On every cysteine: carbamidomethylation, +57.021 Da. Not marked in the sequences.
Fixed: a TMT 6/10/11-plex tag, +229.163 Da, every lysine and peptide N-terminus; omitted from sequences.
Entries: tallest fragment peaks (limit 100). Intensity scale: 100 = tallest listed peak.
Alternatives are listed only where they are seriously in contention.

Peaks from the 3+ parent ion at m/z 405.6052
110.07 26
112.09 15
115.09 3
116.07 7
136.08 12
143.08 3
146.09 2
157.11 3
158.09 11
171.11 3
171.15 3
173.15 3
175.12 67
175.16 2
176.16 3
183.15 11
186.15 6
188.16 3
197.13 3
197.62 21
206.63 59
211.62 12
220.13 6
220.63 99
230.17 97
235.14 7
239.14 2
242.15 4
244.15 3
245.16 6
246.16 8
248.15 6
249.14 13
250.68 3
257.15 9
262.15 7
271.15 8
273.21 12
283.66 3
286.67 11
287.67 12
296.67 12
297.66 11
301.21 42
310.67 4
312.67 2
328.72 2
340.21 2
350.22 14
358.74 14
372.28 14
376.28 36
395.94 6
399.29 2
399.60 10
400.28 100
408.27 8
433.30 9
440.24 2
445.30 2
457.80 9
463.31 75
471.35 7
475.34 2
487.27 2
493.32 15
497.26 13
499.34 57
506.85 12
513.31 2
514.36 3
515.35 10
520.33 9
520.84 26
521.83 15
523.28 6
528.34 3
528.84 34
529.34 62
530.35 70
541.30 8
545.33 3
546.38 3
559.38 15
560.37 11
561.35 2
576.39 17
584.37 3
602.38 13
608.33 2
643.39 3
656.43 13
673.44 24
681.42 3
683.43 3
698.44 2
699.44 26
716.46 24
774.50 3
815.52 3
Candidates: {"AVVPSKR": "95%"}
Chemical formula: C49[13C]8H101N13[15N]2O13; Theoretical neutral mass: 1213.7912 Da; Mass error: +2.1 ppm; Intensity explained: 37%; Cleavages seen: 5 of 6; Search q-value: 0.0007; Protein: Heterogeneous nuclear ribonucleoproteins C1/C2 (Hnrnpc, Q9Z204); Residues: 152-158; Precursor neutral mass: 1213.794 Da
Ions assigned: 112.09 immonium R-17; 157.11 y1-18; 158.09 y1-17; 175.12 y1; 230.17 whole tag; 273.21 a1; 301.21 b1; 350.22 y4-17(2+); 358.74 y4(2+); 372.28 a2; 399.60 prec-18(3+); 400.28 b2; 408.27 y5(2+); 457.80 y6(2+); 471.35 a3; 499.34 b3; 515.35 y2-17; 602.38 y3-17; 683.43 b5; 699.44 y4-17; 716.46 y4; 815.52 y5

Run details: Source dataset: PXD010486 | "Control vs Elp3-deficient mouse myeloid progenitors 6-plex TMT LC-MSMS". Sample source (organism): Mus musculus. Recorded for this sample: material: bone marrow myeloid progenitor cells (Lineage- Sca1- Kit+); genotypes mixed: control (Elp3 floxed) and Elp3-deficient (Elp3 floxed vav-iCre), 3 each. enzyme=trypsin. The measurements were made on Q Exactive.